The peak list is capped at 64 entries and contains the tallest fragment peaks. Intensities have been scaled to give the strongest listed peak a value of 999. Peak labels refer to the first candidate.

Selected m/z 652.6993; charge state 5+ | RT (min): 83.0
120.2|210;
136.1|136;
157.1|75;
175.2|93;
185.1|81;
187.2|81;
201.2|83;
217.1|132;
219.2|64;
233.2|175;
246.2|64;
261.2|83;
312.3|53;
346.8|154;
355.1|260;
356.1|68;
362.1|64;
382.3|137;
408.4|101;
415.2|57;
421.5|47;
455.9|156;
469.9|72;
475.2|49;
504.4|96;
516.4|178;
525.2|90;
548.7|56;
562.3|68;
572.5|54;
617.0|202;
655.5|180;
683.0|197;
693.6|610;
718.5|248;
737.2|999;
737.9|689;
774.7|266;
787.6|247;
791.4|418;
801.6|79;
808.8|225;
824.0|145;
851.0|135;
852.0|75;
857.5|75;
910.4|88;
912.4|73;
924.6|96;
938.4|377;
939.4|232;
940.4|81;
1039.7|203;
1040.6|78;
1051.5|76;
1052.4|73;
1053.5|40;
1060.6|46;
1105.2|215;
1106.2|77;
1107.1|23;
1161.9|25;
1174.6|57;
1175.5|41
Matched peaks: 737.2 -> y18+++, 737.9 -> b19-H2O+++, 693.6 -> y17+++, 791.4 -> b7+, 938.4 -> b8+, 774.7 -> y19+++, 718.5 -> y12++, 939.4 -> b8+ M+1, 1105.2 -> y18++, 120.2 -> Imm-F, 1039.7 -> y17++, 683.0 -> y11++, 516.4 -> y8++, 824.0 -> y20+++, 136.1 -> Imm-Y, 851.0 -> y14++, 408.4 -> y6++, 924.6 -> y15++, 175.2 -> y1+, 525.2 -> y13+++, 910.4 -> a8+, 1051.5 -> b9+, 157.1 -> y1-H2O+, 469.9 -> b8++, 475.2 -> b4-NH3+
Top hit: GYDRDIAFIMDDFQHAMSDSEAYHLRR 99%
Mods: none | Monoisotopic mass: 3258.4611 Da | Matched intensity: 62% | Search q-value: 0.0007 | Source protein: Protein piccolo (Pclo, Q9QYX7) | Residues: 4341-4367 | Residues whose order the peaks leave open: G1-A7, M17-D19, S20-E21, A22-R26

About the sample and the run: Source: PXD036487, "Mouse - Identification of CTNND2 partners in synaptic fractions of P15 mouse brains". Source organism: Mus musculus. Conditions of this sample: strain: Swiss; material: brain synaptic membrane fraction; time: postnatal day 15. Proteins were subjected to digestion with trypsin. Which instrument and fragmentation? Orbitrap Fusion and HCD. Fragment m/z values are accurate only to about 0.5.